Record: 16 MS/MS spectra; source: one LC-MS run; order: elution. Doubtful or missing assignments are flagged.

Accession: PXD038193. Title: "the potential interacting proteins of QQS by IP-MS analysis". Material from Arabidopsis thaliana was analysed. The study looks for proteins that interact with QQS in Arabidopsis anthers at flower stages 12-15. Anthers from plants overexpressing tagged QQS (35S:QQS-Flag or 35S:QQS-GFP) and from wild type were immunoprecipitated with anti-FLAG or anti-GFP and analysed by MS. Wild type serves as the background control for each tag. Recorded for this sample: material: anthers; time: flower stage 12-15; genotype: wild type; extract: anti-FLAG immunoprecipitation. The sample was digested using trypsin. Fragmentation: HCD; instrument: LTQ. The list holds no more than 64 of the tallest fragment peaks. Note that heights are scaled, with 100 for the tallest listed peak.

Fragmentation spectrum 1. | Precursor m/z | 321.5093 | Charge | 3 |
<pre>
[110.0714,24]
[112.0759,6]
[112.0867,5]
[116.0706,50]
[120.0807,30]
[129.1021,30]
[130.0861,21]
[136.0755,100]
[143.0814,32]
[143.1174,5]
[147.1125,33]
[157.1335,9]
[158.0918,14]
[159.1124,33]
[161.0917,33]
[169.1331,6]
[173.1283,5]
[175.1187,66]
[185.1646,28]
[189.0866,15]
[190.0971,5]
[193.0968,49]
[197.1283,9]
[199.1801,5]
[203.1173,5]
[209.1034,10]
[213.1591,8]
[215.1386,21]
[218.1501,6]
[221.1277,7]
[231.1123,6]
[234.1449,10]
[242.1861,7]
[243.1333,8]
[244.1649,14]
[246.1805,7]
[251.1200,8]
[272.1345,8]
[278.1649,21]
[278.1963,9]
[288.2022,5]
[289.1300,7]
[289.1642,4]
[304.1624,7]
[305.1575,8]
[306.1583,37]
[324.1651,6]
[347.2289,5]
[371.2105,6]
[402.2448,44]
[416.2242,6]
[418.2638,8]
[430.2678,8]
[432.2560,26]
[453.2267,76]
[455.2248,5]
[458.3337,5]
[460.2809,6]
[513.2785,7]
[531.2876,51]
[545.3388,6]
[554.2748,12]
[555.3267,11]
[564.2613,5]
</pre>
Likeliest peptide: GYSVHATVK with an M+1 precursor (90%)
Labelled peaks:
H immonium 110.0714
y1-H2O 129.1021
y1-NH3 130.0861
Y immonium 136.0755
y1 147.1125
a2 193.0968
y2 246.1805
y5++ 278.1649
internal SVH 324.1651
y3 347.2289
y7++ 371.2105
y4 418.2638
y5 555.3267

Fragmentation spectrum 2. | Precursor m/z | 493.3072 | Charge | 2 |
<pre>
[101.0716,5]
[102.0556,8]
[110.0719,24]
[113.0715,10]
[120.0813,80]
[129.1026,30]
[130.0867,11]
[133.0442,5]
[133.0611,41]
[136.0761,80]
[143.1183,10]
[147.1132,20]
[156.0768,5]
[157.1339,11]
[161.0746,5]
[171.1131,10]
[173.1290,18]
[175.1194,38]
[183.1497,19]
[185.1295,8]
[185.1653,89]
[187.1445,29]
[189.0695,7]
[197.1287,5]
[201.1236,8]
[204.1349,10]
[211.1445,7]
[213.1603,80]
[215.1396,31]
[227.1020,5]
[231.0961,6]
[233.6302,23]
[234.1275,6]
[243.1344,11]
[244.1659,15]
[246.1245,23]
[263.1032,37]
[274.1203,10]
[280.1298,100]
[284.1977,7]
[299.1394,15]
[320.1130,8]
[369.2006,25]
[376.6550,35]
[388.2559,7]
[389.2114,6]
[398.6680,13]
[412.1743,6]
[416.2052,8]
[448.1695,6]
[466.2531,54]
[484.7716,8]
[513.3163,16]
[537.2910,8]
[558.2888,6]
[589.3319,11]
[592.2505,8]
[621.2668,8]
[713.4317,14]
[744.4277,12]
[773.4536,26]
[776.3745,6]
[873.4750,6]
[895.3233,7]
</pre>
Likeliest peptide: IVAITVGGQK (98%)
Labelled peaks:
Q immonium 101.0716
y1-H2O 129.1026
y1-NH3 130.0867
y1 147.1132
a2 185.1653
b2 213.1603
b3 284.1977
y4 389.2114
y6 589.3319
y8 773.4536

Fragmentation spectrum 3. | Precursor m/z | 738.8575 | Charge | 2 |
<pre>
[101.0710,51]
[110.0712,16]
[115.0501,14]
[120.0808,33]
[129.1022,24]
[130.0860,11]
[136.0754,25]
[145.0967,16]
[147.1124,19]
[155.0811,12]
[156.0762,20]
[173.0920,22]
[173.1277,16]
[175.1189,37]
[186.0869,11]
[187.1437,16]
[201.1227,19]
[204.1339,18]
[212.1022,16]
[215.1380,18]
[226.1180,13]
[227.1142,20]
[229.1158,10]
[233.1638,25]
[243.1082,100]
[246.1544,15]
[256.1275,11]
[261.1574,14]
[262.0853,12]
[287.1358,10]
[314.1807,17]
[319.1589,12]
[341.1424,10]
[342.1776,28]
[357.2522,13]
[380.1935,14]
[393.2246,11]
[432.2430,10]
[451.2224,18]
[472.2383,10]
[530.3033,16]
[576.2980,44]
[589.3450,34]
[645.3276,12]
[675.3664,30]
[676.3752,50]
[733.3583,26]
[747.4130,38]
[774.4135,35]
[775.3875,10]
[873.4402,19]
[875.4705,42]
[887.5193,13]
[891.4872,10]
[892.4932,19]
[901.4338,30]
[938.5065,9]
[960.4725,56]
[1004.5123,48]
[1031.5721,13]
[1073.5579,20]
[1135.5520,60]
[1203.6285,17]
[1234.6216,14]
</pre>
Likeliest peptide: AATC[Carbamidomethyl]LSVEDAVNAR (90%)
Labelled peaks:
y1 175.1189
b3-H2O 226.1180
y2 246.1544
y5 530.3033
y6 645.3276
y8 873.4402
y9 960.4725
y10 1073.5579

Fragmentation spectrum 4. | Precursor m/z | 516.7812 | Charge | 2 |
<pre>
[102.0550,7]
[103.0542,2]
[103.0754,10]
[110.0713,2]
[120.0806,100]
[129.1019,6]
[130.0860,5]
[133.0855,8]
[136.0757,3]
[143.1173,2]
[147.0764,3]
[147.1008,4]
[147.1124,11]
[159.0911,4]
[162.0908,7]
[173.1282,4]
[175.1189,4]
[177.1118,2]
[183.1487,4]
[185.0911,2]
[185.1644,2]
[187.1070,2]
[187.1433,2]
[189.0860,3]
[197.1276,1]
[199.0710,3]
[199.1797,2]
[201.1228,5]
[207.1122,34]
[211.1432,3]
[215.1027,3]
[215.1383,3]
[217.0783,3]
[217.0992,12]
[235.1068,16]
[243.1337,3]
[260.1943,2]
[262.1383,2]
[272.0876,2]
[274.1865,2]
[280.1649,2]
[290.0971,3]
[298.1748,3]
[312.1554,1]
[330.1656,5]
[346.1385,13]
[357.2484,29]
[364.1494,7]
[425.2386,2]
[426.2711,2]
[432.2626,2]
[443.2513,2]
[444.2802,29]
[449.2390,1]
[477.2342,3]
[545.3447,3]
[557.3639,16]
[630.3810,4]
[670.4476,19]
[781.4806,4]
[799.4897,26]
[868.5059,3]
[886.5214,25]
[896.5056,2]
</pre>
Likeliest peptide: SSDILAAIDK (65%) / none of these (35%)
Labelled peaks:
y1-H2O 129.1019
y1-NH3 130.0860
a2 147.0764
y1 147.1124
y2 262.1383
b3-H2O 272.0876
b3 290.0971
y6 630.3810

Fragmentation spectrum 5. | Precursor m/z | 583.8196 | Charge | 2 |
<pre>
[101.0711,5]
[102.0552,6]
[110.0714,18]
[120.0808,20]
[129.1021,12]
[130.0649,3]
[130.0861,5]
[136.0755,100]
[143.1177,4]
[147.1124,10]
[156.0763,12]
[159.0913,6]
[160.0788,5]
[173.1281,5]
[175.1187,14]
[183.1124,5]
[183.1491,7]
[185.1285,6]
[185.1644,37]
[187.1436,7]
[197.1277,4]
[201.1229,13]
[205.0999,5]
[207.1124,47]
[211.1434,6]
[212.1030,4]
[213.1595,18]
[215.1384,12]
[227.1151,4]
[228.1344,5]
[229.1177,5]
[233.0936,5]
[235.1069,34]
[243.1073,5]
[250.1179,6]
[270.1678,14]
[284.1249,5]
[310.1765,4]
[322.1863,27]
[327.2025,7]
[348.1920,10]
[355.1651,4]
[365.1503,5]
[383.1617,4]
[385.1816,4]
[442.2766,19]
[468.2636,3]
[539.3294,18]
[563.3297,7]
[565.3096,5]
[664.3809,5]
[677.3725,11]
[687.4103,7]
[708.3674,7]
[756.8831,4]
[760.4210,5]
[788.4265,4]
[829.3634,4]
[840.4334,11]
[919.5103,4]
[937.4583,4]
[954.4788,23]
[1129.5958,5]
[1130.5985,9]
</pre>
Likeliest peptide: VLNYNGALFR (99%)
Labelled peaks:
F immonium 120.0808
Y immonium 136.0755
y1 175.1187
internal AL 185.1285
a2 185.1644
b2 213.1595
internal LN 228.1344
internal NGA 243.1073
b3-NH3 310.1765
y2 322.1863
b3 327.2025
y5 563.3297
y6 677.3725
y7 840.4334
y8-NH3 937.4583
y8 954.4788

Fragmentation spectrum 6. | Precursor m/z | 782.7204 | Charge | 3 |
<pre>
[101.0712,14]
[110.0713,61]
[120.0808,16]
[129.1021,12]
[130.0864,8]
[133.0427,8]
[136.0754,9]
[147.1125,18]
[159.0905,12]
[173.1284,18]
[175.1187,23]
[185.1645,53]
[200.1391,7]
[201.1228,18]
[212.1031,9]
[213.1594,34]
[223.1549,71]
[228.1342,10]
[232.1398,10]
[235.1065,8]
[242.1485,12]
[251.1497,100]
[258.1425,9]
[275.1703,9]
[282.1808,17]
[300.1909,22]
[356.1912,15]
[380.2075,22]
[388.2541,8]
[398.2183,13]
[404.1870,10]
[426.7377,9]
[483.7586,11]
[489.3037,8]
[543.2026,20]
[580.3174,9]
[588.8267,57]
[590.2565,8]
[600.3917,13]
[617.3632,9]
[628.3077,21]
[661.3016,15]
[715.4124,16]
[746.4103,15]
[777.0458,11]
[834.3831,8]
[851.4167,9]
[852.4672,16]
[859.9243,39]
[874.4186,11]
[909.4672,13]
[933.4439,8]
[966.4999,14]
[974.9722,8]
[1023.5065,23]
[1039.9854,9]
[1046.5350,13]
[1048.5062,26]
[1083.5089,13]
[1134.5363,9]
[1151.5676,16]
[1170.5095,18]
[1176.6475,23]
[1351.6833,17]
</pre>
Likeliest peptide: HLFTEPNSEDPLNHDAAAVLR (90%)
Labelled peaks:
H immonium 110.0713
F immonium 120.0808
y1 175.1187
internal VL-CO 185.1645
internal LN-CO 200.1391
internal PN 212.1031
internal VL 213.1594
a2 223.1549
internal LN 228.1342
internal AAV 242.1485
b2 251.1497
b3-H2O 380.2075
b3 398.2183
y8++ 426.7377
y9++ 483.7586
internal PNSED 543.2026
y11-NH3++ 580.3174
y11++ 588.8267
b5 628.3077
y7 715.4124
parent-NH3+++ 777.0458
y16-NH3++ 851.4167
y8 852.4672
y16++ 859.9243
y18++ 974.9722
y19-NH3++ 1039.9854
y19++ 1048.5062
b10 1170.5095
y11 1176.6475

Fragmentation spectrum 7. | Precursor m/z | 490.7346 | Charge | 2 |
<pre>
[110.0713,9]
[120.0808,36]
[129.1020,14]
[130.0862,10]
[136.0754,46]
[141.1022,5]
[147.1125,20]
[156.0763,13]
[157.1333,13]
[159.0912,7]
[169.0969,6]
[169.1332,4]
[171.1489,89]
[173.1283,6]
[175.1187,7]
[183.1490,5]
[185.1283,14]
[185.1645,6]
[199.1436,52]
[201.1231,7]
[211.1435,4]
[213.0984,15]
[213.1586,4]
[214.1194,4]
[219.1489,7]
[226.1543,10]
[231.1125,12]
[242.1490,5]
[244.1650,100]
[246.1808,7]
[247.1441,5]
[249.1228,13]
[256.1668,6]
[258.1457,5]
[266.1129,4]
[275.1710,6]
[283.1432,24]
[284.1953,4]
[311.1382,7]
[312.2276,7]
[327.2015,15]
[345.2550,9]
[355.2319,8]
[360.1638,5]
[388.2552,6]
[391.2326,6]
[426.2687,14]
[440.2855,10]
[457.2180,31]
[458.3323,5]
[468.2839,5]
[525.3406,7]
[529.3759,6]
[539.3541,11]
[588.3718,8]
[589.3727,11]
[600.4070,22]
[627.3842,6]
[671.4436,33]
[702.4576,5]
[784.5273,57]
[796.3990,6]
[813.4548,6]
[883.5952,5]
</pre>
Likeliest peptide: YFNVPFGH (75%) / none of these (25%)
Labelled peaks:
H immonium 110.0713
F immonium 120.0808
Y immonium 136.0754
y1 156.0763
y2 213.0984
a2 283.1432
b2 311.1382
y3 360.1638
y4 457.2180

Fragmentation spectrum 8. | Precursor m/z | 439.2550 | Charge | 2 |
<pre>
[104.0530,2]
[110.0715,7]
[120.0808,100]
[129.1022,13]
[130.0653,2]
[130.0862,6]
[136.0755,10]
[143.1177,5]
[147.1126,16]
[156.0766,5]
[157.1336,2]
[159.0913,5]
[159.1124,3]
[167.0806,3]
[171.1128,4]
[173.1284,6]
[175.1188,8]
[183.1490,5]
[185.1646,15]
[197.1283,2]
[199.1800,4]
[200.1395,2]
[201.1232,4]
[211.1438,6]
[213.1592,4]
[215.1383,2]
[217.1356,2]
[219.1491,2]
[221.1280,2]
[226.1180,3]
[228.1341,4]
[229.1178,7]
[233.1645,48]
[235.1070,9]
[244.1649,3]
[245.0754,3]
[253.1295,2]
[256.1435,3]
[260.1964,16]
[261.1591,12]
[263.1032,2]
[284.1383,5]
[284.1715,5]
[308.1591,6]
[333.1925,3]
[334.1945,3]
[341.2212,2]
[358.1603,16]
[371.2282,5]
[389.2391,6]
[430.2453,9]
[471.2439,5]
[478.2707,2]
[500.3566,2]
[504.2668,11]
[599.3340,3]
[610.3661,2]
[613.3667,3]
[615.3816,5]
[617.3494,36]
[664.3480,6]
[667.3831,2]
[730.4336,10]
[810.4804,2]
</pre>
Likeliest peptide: FLIDELK (99%)
Labelled peaks:
F immonium 120.0808
y1-H2O 129.1022
y1-NH3 130.0862
y1 147.1126
internal ID-CO 201.1232
internal ID 229.1178
a2 233.1645
internal DE 245.0754
y2 260.1964
b2 261.1591
internal IDE 358.1603
y3-H2O 371.2282
y3 389.2391
parent-H2O++ 430.2453
internal LIDE 471.2439
y4 504.2668
y5-H2O 599.3340
y5 617.3494
y6 730.4336

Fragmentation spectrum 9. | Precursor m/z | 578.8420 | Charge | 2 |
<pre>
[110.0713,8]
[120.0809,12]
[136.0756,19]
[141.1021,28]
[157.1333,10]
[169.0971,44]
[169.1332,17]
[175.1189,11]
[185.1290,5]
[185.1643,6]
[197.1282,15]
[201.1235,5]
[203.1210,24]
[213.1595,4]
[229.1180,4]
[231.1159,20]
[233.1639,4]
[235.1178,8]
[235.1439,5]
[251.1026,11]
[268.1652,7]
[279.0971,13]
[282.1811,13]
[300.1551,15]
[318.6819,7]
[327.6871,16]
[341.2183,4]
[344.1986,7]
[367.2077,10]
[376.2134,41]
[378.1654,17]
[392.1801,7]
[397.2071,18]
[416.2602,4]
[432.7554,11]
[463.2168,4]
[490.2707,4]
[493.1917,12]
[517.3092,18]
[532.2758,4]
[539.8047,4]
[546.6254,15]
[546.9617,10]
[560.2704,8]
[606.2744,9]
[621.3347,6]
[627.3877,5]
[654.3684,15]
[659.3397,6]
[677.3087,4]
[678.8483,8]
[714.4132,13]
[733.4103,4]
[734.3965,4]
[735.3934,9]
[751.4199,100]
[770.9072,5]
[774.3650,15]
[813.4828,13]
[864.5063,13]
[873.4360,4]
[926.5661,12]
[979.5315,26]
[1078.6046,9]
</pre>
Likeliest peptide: MVIVSPILER (80%) / none of these (20%)
Labelled peaks:
y1 175.1189
a2 203.1210
b2 231.1159
b3 344.1986
y5 627.3877
y6 714.4132
y7 813.4828
y8 926.5661

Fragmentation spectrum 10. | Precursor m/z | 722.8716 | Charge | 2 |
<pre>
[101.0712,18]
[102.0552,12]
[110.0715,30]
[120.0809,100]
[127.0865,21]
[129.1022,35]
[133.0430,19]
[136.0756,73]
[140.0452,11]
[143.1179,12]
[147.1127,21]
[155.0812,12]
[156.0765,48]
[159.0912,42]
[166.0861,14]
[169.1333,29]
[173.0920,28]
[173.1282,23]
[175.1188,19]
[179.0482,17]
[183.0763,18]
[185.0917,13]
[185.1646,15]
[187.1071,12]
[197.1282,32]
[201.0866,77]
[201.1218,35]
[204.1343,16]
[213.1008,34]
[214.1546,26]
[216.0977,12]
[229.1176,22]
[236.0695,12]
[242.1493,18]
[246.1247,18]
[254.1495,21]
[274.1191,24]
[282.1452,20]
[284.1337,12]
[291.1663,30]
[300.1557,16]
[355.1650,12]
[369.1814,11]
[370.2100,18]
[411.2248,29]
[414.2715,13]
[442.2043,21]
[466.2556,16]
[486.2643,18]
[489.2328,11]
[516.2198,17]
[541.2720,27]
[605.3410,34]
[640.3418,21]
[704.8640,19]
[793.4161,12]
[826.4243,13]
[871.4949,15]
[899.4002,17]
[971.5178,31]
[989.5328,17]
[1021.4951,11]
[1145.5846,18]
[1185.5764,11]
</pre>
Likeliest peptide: EAVSSPVEYLTLH (65%) / none of these (35%)
Labelled peaks:
a1 102.0552
H immonium 110.0715
Y immonium 136.0756
y1 156.0765
a2 173.0920
b2-H2O 183.0763
b2 201.0866
b3-H2O 282.1452
b3 300.1557
b4-H2O 369.1814
y3 370.2100
y8++ 486.2643
internal PVEY 489.2328
y8 971.5178
y10 1145.5846

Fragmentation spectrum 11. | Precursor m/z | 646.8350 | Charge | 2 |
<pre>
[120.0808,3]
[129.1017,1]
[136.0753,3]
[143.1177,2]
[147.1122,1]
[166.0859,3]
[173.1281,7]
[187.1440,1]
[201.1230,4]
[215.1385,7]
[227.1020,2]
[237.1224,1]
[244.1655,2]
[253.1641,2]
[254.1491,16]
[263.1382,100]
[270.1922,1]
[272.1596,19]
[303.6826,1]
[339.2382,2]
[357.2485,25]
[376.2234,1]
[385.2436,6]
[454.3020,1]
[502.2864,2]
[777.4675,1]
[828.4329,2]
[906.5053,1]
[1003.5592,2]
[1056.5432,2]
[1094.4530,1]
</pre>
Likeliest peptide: LRPEFGAGLDAF (85%) / none of these (15%)
Labelled peaks:
F immonium 120.0808
y1 166.0859
y2 237.1224
b2-NH3 253.1641
b2 270.1922
b8 828.4329
b10 1056.5432

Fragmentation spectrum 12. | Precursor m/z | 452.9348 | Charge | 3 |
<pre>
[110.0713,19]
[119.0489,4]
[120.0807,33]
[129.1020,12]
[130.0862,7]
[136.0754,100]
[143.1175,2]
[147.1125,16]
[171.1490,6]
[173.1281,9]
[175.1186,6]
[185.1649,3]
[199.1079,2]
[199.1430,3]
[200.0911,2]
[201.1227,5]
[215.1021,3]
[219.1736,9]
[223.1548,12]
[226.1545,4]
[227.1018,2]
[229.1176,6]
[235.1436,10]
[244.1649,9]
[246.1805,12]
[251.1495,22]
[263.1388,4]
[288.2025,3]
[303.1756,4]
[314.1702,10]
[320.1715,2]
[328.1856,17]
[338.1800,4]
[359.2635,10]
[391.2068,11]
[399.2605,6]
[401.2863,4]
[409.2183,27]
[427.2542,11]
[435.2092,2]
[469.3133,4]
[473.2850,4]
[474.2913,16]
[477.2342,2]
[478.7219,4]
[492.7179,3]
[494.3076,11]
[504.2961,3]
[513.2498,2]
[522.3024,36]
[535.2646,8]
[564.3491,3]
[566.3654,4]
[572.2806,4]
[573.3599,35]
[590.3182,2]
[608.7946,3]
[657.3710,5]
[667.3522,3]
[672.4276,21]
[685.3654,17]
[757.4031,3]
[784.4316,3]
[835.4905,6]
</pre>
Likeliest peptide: HISALYVVDLVK (99%)
Labelled peaks:
H immonium 110.0713
y1-H2O 129.1020
y1-NH3 130.0862
Y immonium 136.0754
y1 147.1125
internal VV-CO 171.1490
internal IS-CO 173.1281
internal VV 199.1430
internal IS 201.1227
internal VD 215.1021
a2 223.1548
internal DL 229.1176
internal YV-CO 235.1436
y2 246.1805
b2 251.1495
internal YV 263.1388
internal VVD 314.1702
b3-H2O 320.1715
internal VDL 328.1856
b3 338.1800
y3 359.2635
b4-H2O 391.2068
b4 409.2183
internal VVDL 427.2542
y4 474.2913
internal YVVD 477.2342
a5 494.3076
b5-H2O 504.2961
b5 522.3024
y5 573.3599
a6 657.3710
b6-H2O 667.3522
y6 672.4276
b6 685.3654
b7 784.4316
y7 835.4905

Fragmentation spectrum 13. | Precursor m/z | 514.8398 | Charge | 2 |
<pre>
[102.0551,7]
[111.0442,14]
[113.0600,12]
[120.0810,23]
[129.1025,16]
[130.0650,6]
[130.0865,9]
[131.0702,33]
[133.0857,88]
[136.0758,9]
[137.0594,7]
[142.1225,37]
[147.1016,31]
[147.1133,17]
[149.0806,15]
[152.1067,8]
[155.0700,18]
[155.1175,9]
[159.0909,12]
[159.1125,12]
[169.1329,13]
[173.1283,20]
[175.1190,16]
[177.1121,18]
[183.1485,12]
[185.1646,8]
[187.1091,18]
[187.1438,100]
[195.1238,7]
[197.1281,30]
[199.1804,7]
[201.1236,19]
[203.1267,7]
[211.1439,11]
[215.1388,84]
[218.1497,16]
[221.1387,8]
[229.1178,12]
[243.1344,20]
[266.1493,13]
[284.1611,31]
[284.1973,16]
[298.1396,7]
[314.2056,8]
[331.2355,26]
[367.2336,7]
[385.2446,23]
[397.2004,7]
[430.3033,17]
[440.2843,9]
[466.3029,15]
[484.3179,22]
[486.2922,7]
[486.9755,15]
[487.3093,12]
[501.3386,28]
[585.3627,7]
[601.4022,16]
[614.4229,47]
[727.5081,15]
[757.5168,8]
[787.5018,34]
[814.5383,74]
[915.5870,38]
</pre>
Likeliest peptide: ITSILAVLAK (99%)
Labelled peaks:
y1-H2O 129.1025
y1-NH3 130.0865
y1 147.1133
a2 187.1438
b2-H2O 197.1281
y2-NH3 201.1236
b2 215.1388
y2 218.1497
b3-H2O 284.1611
internal LAV 284.1973
y3-NH3 314.2056
y3 331.2355
internal SILA 385.2446
y4 430.3033
y5-NH3 484.3179
y5 501.3386
y6 614.4229
y7 727.5081
y8 814.5383
y9 915.5870

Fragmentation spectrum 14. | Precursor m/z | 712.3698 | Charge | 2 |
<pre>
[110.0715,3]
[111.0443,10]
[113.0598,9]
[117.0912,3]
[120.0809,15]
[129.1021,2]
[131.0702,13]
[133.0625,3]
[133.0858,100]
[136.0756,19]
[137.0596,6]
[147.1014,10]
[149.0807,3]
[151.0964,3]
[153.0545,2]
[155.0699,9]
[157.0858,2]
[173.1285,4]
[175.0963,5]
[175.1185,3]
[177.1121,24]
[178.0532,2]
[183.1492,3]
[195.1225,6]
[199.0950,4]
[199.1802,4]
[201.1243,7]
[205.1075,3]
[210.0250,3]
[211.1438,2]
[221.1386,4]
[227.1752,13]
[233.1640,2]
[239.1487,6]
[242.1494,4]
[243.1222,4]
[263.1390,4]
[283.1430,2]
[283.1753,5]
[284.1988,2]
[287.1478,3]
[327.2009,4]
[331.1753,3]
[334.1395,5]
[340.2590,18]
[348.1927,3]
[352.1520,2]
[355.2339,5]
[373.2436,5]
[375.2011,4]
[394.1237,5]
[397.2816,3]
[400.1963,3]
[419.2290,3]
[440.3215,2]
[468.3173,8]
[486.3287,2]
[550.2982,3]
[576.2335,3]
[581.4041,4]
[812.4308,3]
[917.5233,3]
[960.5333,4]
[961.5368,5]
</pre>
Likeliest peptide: TSYFLAEVIHPF (35%) / none of these (65%)
Labelled peaks:
H immonium 110.0715
F immonium 120.0809
Y immonium 136.0756
y2 263.1390
b3-H2O 334.1395
b3 352.1520
y3 400.1963
y7 812.4308

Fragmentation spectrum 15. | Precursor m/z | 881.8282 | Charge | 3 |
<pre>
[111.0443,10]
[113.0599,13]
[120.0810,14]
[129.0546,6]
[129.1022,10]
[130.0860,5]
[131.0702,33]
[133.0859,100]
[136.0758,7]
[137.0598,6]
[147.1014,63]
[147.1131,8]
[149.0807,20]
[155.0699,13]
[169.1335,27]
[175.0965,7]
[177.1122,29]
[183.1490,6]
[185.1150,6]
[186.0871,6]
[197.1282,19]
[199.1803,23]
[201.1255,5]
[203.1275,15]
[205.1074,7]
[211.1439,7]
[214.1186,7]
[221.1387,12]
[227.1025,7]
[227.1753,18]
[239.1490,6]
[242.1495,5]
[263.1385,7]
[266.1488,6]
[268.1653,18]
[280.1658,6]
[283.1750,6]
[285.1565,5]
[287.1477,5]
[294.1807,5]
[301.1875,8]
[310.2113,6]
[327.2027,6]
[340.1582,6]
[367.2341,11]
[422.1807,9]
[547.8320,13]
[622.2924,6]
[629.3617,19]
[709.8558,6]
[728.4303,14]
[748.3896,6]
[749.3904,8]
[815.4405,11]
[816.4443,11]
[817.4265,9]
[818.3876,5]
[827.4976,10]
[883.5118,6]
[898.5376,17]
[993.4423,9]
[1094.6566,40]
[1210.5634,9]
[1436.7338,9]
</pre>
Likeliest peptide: ILTYKPESFELDIPVAVVGTGLGPK (90%)
Labelled peaks:
F immonium 120.0810
y1-H2O 129.1022
y1-NH3 130.0860
Y immonium 136.0758
y1 147.1131
a2 199.1803
b2 227.1753
internal PVA 268.1653
y3-H2O 283.1750
y3 301.1875
b3-H2O 310.2113
internal AVVG 327.2027
internal PVAV 367.2341
y12++ 547.8320
y7 629.3617
y8 728.4303
y9 827.4976
y10 898.5376
y12 1094.6566
b12 1436.7338

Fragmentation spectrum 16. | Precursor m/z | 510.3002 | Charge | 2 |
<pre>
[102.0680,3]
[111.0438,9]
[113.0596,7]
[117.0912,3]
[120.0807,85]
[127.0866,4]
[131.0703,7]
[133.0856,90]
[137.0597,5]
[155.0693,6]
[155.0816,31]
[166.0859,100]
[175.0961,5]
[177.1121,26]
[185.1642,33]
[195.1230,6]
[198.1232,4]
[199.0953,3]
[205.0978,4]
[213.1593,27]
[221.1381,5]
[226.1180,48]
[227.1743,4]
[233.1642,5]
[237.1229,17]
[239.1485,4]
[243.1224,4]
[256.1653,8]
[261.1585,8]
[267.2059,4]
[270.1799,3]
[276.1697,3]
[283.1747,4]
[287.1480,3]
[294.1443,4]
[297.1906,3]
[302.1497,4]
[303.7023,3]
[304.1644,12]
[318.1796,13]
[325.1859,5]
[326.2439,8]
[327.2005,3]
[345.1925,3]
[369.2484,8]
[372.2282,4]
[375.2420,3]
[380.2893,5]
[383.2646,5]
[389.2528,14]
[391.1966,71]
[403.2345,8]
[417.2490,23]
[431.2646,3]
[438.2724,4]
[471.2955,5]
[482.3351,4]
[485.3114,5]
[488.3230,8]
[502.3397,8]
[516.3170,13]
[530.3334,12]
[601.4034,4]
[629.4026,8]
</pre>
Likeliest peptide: VILFGVPGAF (99%)
Labelled peaks:
F immonium 120.0807
internal PG-CO 127.0866
internal PG 155.0816
y1 166.0859
a2 185.1642
internal FG 205.0978
b2 213.1593
internal PGA 226.1180
internal IL 227.1743
internal LF-CO 233.1642
y2 237.1229
internal LF 261.1585
y3 294.1443
internal FGV 304.1644
internal LFG 318.1796
internal VPGA 325.1859
b3 326.2439
y4 391.1966
internal LFGV 417.2490
internal ILFG 431.2646
a5 502.3397
b5 530.3334
a6 601.4034
b6 629.4026